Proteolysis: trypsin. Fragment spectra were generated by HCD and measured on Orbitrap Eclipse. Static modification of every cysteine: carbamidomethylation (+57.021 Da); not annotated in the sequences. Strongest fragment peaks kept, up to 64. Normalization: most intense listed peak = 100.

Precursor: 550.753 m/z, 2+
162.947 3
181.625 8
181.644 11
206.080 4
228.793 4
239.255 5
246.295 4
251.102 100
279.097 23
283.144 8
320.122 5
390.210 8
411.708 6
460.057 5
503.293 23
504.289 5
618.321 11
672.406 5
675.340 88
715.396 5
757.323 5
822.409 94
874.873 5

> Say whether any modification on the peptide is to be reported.
No.

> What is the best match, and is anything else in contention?
- DYFGDLNTR - very high, 99%

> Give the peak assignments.
251.10	a2
279.10	b2
320.12	int FGD
390.21	y3
411.71	y7++
503.29	y4
618.32	y5
675.34	y6
822.41	y7

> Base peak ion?
The ion at m/z 251.102 is a2, corresponding to the first 2 residues (DY), charge 1+, minus CO.